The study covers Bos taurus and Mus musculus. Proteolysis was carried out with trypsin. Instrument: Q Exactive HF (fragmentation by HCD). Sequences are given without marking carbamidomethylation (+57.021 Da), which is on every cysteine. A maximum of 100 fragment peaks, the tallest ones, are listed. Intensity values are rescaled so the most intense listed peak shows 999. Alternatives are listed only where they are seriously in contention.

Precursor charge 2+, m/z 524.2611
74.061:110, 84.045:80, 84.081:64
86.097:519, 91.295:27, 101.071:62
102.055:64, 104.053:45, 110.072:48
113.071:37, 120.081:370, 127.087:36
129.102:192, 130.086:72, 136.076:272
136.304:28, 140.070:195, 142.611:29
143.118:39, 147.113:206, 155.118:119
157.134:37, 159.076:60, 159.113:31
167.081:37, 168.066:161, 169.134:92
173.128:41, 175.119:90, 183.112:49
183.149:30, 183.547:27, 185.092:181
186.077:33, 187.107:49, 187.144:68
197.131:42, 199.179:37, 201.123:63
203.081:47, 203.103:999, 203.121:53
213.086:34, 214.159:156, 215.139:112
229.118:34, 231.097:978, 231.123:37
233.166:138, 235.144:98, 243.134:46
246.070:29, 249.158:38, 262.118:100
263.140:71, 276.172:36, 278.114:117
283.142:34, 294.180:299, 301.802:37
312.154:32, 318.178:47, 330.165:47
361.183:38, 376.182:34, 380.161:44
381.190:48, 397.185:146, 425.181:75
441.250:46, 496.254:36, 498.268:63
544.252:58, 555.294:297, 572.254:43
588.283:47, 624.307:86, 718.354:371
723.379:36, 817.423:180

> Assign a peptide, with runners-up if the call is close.
TEVYGGFFK (99%)

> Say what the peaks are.
- a(2), 203.103
- b(2), 231.097
- y(6), 718.354
- imm F, 120.081
- y(2), 294.180
- y(5), 555.294
- imm Y, 136.076
- y(1), 147.113
- y(1)-H2O, 129.102
- y(7), 817.423
- internal YGG, 278.114
- a(1), 74.061
- internal GGF, 262.118
- internal VY-CO, 235.144
- imm E-H2O, 84.045
- internal YGGF, 425.181
- y(1)-NH3, 130.086
- internal VY, 263.140
- imm K-NH3, 84.081
- imm E, 102.055
- internal EV-CO, 201.123
- y(4), 498.268
- b(3), 330.165
- y(3), 441.250
- y(2)-H2O, 276.172
- b(2)-H2O, 213.086
- internal EV, 229.118
- b(3)-H2O, 312.154

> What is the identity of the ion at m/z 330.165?
m/z 330.165 is identified as b(3), representing the first 3 residues (TEV), charge 1+.